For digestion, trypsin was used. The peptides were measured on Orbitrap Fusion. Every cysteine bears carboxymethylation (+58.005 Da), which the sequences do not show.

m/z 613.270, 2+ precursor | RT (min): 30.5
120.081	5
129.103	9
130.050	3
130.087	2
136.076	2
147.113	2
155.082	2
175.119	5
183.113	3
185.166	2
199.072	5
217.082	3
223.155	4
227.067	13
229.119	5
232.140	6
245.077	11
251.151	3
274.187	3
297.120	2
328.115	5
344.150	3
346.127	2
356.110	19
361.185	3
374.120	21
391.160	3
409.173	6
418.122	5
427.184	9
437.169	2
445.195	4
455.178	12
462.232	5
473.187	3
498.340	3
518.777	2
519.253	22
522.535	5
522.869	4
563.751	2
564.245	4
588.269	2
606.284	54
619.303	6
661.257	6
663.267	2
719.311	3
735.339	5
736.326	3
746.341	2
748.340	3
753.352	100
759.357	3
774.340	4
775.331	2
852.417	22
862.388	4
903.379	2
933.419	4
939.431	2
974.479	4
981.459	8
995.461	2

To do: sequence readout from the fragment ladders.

The precursor's neutral mass is 1224.525 Da, given m/z 613.270 and charge 2+.

For the y series, read from the C-terminus and start from water plus a proton (19.018):
y1 175.119: +156.101 = R
y2 232.140: +57.021 = G
y3 361.185: +129.045 = E
y4 462.232: +101.047 = T
y5 519.253: +57.021 = G
y6 606.284: +87.031 = S
y7 753.352: +147.068 = F
y8 852.417: +99.065 = V
y9 981.459: +129.042 = E
Remainder from the last y ion to MH+: 244.07 = tentatively D + E, or M(+15.99) + P, order unknown

b ladder, starting at 1.007 for a proton, read from the N-terminus:
b2 245.077: +244.070 = tentatively D + E, or M(+15.99) + P, order unknown
b3 374.120: +129.043 = E
b4 473.187: +99.067 = V

The steps fix {244.070}EVFSGTEGR, where a mass stands for residues that they leave open.

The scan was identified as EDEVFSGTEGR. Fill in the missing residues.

The gap of 244.070 is ED, calculated 244.070.
Calculated mass 1224.526 Da; observed 1224.525 Da.

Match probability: 99%
Matched peaks: y7 753.352; y6 606.284; y8 852.417; y5 519.253; b3 374.120; b3-H2O 356.110; b2-H2O 227.067; b4-H2O 455.178; b2 245.077; y9 981.459; y2 232.140; y7-H2O 735.339; y1 175.119; imm. F 120.081; y4 462.232; internal EV 229.119; a4 445.195; y7-NH3 736.326; b4 473.187; y3 361.185; a2 217.082; y6-H2O 588.269; a3 346.127